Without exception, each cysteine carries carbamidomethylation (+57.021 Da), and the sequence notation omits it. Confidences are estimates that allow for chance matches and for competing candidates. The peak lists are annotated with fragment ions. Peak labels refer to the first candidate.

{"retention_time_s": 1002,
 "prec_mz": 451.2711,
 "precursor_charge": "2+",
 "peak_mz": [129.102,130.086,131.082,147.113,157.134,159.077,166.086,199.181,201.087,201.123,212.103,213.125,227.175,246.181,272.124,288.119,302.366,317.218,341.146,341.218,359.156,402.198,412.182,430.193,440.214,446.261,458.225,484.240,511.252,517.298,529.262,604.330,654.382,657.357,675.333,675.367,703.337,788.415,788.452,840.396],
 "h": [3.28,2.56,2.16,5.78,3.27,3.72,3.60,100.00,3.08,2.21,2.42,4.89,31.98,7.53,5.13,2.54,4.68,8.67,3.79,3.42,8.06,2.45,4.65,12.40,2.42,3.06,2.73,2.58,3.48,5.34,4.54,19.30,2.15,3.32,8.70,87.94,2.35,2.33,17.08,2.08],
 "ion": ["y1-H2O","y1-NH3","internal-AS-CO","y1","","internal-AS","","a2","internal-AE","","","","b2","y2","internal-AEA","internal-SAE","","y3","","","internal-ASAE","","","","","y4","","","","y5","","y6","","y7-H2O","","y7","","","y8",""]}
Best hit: LLASAEAVK
Assignment confidence: confident, 99%
Could also be: none close
PTMs: none
Chemical formula: C40H72N10O13
Matched intensity: 80%
Bonds covered: 8 of 8
Neutral mass: 900.528 Da
Termini: one end was not made by the enzyme
Stretches of unproven order: none

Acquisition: The sample analysed here came from Legionella pneumophila. Digestion of the proteins employed trypsin. Instrument and fragmentation method: Q Exactive, HCD.